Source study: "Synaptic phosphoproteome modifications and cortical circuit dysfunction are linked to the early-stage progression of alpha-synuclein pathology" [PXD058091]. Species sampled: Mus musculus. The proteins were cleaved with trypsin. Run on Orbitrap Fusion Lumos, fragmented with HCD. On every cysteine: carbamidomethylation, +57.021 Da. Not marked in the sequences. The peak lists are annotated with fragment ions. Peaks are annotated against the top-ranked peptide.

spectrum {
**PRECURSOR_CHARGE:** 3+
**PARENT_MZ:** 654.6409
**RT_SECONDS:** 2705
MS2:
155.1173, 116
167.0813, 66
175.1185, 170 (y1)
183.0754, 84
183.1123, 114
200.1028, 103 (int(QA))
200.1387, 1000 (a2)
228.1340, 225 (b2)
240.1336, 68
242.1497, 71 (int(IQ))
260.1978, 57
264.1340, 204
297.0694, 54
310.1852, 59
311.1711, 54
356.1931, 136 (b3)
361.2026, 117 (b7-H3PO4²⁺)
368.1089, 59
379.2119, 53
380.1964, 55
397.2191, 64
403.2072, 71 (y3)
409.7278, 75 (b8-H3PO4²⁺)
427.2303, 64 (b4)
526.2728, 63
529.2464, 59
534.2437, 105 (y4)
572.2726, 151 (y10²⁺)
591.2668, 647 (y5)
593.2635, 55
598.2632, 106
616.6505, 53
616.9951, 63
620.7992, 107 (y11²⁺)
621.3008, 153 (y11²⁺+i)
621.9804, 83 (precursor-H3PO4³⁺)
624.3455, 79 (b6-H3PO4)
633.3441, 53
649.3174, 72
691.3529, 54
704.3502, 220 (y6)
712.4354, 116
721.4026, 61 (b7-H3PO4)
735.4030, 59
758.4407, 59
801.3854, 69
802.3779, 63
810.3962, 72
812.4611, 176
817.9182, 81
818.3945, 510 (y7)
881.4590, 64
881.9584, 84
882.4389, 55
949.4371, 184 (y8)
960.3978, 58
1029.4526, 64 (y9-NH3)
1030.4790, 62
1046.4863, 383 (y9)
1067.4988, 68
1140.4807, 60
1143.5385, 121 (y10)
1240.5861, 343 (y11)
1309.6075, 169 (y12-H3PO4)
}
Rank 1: NIQAKS[Phospho]PPPMNLGMNNR (confident)
Formula: C78H133N26O27PS2
Calculated mass: 1960.9013 Da
Bond coverage: 13 of 16
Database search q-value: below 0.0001
Source protein: Myocyte-specific enhancer factor 2C (Mef2c, Q8CFN5)
Protein positions: 235-251
Order taken from the database: N1-I2, K5-S6